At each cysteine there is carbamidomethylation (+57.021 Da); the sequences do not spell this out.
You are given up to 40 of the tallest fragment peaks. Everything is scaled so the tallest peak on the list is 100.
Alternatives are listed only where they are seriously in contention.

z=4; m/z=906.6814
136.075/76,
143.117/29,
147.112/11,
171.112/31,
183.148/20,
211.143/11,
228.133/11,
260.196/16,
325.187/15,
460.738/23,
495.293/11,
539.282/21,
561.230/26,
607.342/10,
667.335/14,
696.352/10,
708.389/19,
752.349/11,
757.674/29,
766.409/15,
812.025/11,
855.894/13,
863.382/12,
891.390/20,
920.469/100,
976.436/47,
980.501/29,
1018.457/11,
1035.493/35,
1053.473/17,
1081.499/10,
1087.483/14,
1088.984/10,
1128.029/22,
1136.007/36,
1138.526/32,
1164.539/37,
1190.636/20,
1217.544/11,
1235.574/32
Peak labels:
147.112  y1 +K
260.196  y2 +L
607.342  y5 +FAE
708.389  y6 +T
920.469  y8 +PD
460.738  y8^2+
1035.493  y9 +D
1164.539  y10 +E
1235.574  y11 +A
1087.483  y20^2+
1136.007  y21^2+ +P
1217.544  y22^2+ +Y
171.112  b2 +VA
228.133  b3 +G
495.293  b6 +GPL
667.335  b8 +GD
766.409  b9 +V
980.501  b11 +VD
1190.636  b13 +PI
143.117  a2
183.148  int PL-CO
211.143  int PL
325.187  int PLN
136.075  immonium Y
Best candidate: VAGGPLGDVVDPIYPGGSFDPLNLAEDPDTFAELK + a calcium ion in place of two protons (+37.947 Da) (site open) (0.90)
Measured neutral mass: 3622.696 Da

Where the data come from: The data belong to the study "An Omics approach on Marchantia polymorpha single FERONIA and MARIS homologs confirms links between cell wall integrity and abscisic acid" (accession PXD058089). The biological material was derived from Marchantia polymorpha. The sample: run type: fraction series; material: thallus with rhizoids; pooled conditions: Tak-1, Tak-2, Mpfer-1, Mpmri-1; extract: strong cation exchange fractionation; fraction: SCX fraction 5. Proteins were cut into peptides with trypsin. The fragmentation method was HCD, and the measurements were made on Q Exactive Plus.